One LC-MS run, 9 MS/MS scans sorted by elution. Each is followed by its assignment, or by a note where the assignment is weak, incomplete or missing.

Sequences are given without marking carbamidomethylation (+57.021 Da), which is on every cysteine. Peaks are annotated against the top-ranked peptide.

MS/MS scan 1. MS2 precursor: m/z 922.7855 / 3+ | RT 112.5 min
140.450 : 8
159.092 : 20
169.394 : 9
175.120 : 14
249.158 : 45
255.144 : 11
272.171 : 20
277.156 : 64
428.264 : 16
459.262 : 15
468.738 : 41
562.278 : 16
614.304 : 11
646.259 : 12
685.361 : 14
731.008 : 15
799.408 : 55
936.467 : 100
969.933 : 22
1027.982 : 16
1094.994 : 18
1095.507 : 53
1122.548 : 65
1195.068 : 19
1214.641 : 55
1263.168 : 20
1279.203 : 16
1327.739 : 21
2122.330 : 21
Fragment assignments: y8 at 936.467, y9 at 1122.548, b2 at 277.156, y7 at 799.408, b19-H2O++ at 1095.507, a2 at 249.158, y8++ at 468.738, y17++ at 969.933, Imm-W at 159.092, y2 at 272.171, y21++ at 1195.068, y19++ at 1094.994, y4 at 428.264, b4-H2O at 459.262, y1 at 175.120, y6 at 685.361, y2-NH3 at 255.144
Likeliest peptide: LYVTVHISDDEAADIWHNQEGVPR at M+2
Probability correct: 90%
Mods: none
Share of listed intensity explained: 73%
Cleavages seen: 11 of 23

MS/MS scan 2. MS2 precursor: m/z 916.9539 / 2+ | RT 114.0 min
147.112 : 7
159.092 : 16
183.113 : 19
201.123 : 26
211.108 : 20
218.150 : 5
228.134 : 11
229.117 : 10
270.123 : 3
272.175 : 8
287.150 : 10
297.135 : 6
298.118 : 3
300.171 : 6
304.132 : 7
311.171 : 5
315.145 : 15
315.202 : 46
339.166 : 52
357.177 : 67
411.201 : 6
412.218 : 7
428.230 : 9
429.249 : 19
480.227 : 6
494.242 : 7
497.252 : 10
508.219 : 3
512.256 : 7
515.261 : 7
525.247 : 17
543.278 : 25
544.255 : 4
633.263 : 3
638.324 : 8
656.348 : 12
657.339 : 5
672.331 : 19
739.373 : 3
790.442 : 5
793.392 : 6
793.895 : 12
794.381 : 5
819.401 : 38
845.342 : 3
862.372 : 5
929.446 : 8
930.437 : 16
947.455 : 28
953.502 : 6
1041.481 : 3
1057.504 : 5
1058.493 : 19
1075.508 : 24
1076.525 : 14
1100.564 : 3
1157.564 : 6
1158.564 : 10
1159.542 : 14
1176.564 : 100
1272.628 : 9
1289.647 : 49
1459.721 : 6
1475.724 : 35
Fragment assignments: y10 at 1176.564, b3 at 357.177, b3-H2O at 339.166, y11 at 1289.647, y3 at 315.202, y7 at 819.401, y12 at 1475.724, y8 at 947.455, a2 at 201.123, y9 at 1075.508, b2-H2O at 211.108, y9-NH3 at 1058.493, y6 at 672.331, y4 at 429.249, b4-H2O at 525.247, Imm-W at 159.092, y8-NH3 at 930.437, internal QW at 315.145, y10-NH3 at 1159.542, b5 at 656.348, y13-H2O++ isotope at 793.895, internal VQ at 228.134, b2 at 229.117, internal QW-CO at 287.150, y10-H2O at 1158.564, internal QWL at 428.230, y11-NH3 at 1272.628, internal WL-CO at 272.175, b5-H2O at 638.324, y8-H2O at 929.446, y1 at 147.112, y4-NH3 at 412.218, y13-H2O++ at 793.392, internal WL at 300.171, y9-H2O at 1057.504, y2 at 218.150, b6-H2O at 739.373
Likeliest peptide: EVQWLTQQFENNPAK at M+1
Probability correct: 99%
Mods: none
Share of listed intensity explained: 80%
Cleavages seen: 12 of 14

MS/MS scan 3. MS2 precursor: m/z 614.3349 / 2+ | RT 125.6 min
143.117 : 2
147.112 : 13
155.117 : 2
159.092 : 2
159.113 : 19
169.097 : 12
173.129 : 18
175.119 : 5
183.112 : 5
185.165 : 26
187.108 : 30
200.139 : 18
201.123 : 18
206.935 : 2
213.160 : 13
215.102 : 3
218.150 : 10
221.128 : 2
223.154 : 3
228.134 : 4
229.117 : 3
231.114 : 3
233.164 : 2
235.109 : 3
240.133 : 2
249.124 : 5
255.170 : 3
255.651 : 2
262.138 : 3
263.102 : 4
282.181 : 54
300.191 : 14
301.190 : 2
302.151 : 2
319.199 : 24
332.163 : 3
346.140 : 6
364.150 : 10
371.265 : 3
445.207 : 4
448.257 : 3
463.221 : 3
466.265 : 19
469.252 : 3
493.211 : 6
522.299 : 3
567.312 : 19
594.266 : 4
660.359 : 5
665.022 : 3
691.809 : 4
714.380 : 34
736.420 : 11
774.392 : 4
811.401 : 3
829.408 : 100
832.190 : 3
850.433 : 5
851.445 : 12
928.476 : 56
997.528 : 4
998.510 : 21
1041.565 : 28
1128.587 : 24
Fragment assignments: y7 at 829.408, y8 at 928.476, b3-H2O at 282.181, y6 at 714.380, b2 at 187.108, y9 at 1041.565, internal LV-CO at 185.165, y10 at 1128.587, y3 at 319.199, y5 at 567.312, a2 at 159.113, y4 at 466.265, y2-H2O at 200.139, y2-NH3 at 201.123, b3 at 300.191, y1 at 147.112, internal LV at 213.160, b2-H2O at 169.097, y2 at 218.150, internal DFT at 364.150, internal DFT-H2O at 346.140, internal FT at 249.124, internal DF at 263.102, y4-H2O at 448.257, internal FT-H2O at 231.114, internal VD at 215.102, y7-H2O at 811.401, internal VDFT at 463.221, internal DF-CO at 235.109, y3-H2O at 301.190, internal FT-CO at 221.128
Likeliest peptide: VSLVDFTFTAK
Probability correct: 99%
Mods: none
Share of listed intensity explained: 79%
Cleavages seen: 10 of 10

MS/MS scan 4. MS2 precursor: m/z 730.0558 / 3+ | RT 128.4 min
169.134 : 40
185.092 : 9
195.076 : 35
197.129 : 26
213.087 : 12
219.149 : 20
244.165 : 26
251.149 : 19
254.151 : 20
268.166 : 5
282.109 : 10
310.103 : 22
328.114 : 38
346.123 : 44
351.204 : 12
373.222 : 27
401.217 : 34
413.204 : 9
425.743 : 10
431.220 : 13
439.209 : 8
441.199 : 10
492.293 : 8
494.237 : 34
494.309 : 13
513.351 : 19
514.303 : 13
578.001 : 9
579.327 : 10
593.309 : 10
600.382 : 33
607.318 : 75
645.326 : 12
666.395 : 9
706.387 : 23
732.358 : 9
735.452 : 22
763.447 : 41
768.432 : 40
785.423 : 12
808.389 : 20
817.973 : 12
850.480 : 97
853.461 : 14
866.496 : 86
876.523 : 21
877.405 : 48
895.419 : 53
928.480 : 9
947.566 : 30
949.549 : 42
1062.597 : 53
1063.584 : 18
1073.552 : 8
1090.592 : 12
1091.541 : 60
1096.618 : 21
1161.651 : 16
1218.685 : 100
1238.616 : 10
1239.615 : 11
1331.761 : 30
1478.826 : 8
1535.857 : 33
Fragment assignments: y8 at 850.480, b10 at 1091.541, b8 at 895.419, b8-H2O at 877.405, y9 at 949.549, y2 at 244.165, y7 at 735.452, y10 at 1096.618, b7 at 808.389, y4 at 494.309, internal PGLTFE at 645.326, b11 isotope at 1239.615, b11 at 1238.616, y8++ at 425.743, internal ESPV at 413.204, internal PGL at 268.166
Likeliest peptide: YPGLTFESPVFVN(deam)GAIHLPK at M+1
Probability correct: 55%

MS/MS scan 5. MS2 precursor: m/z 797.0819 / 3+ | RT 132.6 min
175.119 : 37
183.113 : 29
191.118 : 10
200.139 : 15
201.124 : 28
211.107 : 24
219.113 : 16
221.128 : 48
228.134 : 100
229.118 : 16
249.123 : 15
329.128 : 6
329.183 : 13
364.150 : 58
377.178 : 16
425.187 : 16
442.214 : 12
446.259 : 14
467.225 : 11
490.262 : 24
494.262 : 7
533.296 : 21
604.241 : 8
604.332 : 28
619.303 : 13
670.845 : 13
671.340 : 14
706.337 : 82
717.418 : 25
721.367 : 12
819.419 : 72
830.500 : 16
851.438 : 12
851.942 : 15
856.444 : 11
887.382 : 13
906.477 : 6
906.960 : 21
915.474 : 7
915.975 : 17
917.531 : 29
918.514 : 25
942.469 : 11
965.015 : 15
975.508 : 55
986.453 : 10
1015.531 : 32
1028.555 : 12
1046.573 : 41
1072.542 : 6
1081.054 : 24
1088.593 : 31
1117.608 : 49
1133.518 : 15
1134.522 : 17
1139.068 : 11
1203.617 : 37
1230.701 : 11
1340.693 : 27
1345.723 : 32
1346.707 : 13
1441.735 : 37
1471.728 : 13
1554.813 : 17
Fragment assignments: b2 at 228.134, y6 at 706.337, y7 at 819.419, y9 at 975.508, y13 at 1441.735, y11 at 1203.617, y1 at 175.119, y18++ at 1015.531, y10 at 1088.593, internal TV-H2O at 183.113, internal TV at 201.124, y19++ at 1081.054, y4 at 490.262, b2-NH3 at 211.107, y16-NH3++ at 906.960, y14 at 1554.813, y16++ isotope at 915.975, y3 at 377.178, internal DL at 229.118, y15++ isotope at 851.942, y17++ at 965.015, a2 at 200.139, internal TVQ at 329.183, y12++ at 670.845, y5 at 619.303, y15++ at 851.438, b4-H2O at 442.214, y13++ at 721.367, internal ITHD at 467.225, y16++ at 915.474, y19-NH3++ at 1072.542
Likeliest peptide: LNMTVQFITHDLGVISEISDR at M+1
Probability correct: 99%
Mods: none
Share of listed intensity explained: 56%
Cleavages seen: 17 of 20

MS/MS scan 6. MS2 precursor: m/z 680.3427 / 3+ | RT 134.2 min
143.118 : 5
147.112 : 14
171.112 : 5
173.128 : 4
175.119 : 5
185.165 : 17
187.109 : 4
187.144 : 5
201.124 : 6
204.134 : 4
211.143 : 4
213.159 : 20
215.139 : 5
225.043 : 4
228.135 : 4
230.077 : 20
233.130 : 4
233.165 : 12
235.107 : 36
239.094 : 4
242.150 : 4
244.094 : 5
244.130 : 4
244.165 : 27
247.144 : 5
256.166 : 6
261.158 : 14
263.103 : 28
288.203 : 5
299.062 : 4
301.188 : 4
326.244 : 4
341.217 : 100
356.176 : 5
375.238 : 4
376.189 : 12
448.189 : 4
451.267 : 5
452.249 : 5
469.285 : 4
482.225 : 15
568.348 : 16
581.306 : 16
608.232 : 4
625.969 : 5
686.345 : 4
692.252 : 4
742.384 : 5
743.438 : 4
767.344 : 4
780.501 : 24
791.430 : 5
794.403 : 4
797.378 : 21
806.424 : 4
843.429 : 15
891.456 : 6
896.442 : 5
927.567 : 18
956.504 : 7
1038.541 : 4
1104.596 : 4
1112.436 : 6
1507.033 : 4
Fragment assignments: y3 at 341.217, a2 at 235.107, b2 at 263.103, y2 at 244.165, y7 at 780.501, internal VI at 213.159, y8 at 927.567, internal VI-CO at 185.165, y5 at 568.348, internal FL at 261.158, y1 at 147.112, internal FL-CO at 233.165, b3 at 376.189, b9 at 1112.436, internal DQ at 244.094, y4-NH3 at 452.249, internal FV at 247.144, y4-H2O at 451.267, y3++ at 171.112, internal VQ at 228.135, y4 at 469.285
Likeliest peptide: DFLESDQNYFVIVQPPK
Probability correct: 99%
Mods: none
Share of listed intensity explained: 60%
Cleavages seen: 9 of 16

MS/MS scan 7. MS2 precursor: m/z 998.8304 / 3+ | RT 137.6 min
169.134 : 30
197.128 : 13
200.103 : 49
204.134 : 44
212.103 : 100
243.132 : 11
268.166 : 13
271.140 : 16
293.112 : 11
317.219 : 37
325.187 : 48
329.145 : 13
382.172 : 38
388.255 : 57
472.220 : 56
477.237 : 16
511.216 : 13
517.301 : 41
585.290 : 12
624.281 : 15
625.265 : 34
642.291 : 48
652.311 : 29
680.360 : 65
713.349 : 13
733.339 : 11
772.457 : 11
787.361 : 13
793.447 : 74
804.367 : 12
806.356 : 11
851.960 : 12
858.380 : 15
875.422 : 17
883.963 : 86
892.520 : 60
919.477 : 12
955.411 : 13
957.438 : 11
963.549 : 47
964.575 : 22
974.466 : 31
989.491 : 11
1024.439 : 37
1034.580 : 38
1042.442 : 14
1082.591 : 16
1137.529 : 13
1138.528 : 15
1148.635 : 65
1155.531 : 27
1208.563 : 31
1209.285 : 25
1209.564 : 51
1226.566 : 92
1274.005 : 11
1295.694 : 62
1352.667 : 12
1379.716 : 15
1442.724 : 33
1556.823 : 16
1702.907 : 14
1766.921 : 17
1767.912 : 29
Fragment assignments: internal NP at 212.103, b12 at 1226.566, y16++ at 883.963, y7 at 793.447, y11 at 1148.635, y6 at 680.360, y12 at 1295.694, y8 at 892.520, y4 at 388.255, internal PNLM(ox) at 472.220, b12-H2O isotope at 1209.564, b2 at 200.103, b6 at 642.291, internal PNL at 325.187, y9 at 963.549, y2 at 204.134, y5 at 517.301, y10 at 1034.580, b4-NH3 at 382.172, y3 at 317.219, b10-H2O at 1024.439, b6-NH3 at 625.265, y13 at 1442.724, b12-H2O at 1208.563, y16 isotope at 1767.912, b11 at 1155.531, y16 at 1766.921, internal LYEA at 477.237, b3 at 271.140, b11-H2O isotope at 1138.528, b6-H2O at 624.281, y16-CH4SO at 1702.907, b10 at 1042.442, y13-NH3++ at 713.349, b9 at 955.411, b5-NH3 at 511.216, internal AQE at 329.145, b11-H2O at 1137.529, y17++ at 919.477, internal PTDSLA at 585.290, y25-H2O++ at 1352.667, y16-CH4SO++ at 851.960, internal PNLM(ox)FN at 733.339, internal YE at 293.112
Likeliest peptide: QAAQENPTDSLAPNLM(ox)FNAAVLYEALGK at M+2
Probability correct: 99%
Mods: oxidation on M16
Share of listed intensity explained: 83%
Cleavages seen: 19 of 27

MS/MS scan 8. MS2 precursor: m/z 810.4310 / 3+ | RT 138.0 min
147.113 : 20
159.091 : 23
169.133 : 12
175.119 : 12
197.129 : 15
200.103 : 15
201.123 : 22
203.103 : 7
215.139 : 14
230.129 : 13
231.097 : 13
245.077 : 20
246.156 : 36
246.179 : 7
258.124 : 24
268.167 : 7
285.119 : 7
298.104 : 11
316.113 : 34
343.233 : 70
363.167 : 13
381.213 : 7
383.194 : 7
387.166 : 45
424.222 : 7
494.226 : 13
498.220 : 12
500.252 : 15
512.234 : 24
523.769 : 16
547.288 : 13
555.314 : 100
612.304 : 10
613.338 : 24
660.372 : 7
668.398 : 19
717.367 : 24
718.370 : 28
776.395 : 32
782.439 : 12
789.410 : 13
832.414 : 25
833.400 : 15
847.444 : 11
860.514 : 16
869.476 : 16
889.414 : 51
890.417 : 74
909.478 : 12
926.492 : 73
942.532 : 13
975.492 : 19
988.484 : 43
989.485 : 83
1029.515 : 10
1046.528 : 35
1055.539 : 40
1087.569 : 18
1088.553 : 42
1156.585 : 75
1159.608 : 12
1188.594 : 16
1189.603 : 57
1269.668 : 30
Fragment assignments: y5 at 555.314, y11 at 1156.585, y9 at 926.492, y3 at 343.233, b3 at 387.166, y10 at 1055.539, b9 at 1046.528, b6 at 776.395, y12 at 1269.668, b2 at 258.124, b5 at 613.338, Imm-W at 159.091, y1 at 147.113, b8 at 975.492, y6 at 668.398, y8 at 869.476, internal PV at 197.129, internal AQ at 200.103, b4 at 500.252, internal LT at 215.139, internal YAQ at 363.167, a2 at 230.129, internal TE at 231.097, b10 at 1159.608, y7 at 782.439, y9-NH3 at 909.478, internal PV-CO at 169.133, b7 at 847.444, b9-NH3 at 1029.515, y2 at 246.179, internal TE-CO at 203.103
Likeliest peptide: WAEILYAQALLTEGSNLPDPVK at M+1
Probability correct: 99%
Mods: none
Share of listed intensity explained: 51%
Cleavages seen: 19 of 21

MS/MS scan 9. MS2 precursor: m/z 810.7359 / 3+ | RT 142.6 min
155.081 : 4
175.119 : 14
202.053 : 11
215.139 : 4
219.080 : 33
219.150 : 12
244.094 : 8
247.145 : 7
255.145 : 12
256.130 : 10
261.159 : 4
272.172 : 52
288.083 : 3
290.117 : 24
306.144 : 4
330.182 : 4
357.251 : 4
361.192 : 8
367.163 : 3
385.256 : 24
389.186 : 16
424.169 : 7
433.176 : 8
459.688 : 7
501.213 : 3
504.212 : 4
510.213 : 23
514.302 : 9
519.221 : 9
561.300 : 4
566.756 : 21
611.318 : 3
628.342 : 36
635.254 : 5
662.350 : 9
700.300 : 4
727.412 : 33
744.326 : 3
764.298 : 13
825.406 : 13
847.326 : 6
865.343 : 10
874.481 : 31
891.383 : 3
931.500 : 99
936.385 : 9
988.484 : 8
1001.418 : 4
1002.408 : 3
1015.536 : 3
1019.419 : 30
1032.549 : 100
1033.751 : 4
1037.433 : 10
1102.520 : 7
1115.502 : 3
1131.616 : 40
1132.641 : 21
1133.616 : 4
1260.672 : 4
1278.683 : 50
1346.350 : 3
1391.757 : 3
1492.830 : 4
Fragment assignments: y9 at 1032.549, y8 at 931.500, y2 at 272.172, y11 at 1278.683, y10 at 1131.616, y5 at 628.342, b2 at 219.080, y6 at 727.412, y7 at 874.481, b10-H2O at 1019.419, y3 at 385.256, b3 at 290.117, b4 at 389.186, y1 at 175.119, b7 at 764.298, y2-NH3 at 255.145, internal FV-CO at 219.150, b10 at 1037.433, b8 at 865.343, y4 at 514.302, b9 at 936.385, a4 at 361.192, internal NE at 244.094, internal M(ox)AVD at 433.176, internal FV at 247.145, b8-H2O at 847.326, b6 at 635.254, b5 at 504.212, internal IF at 261.159, y11-H2O at 1260.672, b2-CH4SO at 155.081, internal TI at 215.139, y13 at 1492.830, b7-CH4SO at 700.300, internal TGF at 306.144, y5-NH3 at 611.318
Likeliest peptide: AM(ox)AVDMETATIFVTGFVNEIPR at M+2
Probability correct: 99%
Mods: oxidation on M2
Share of listed intensity explained: 79%
Cleavages seen: 20 of 21

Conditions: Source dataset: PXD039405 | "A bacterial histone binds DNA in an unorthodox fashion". Sample details: organism: Bdellovibrio bacteriovorus; material: cells; extract: whole cell extract; method: Q Exactive, HCD, 120 min gradient. Peptides were generated by digestion with trypsin. The data were collected using HCD fragmentation.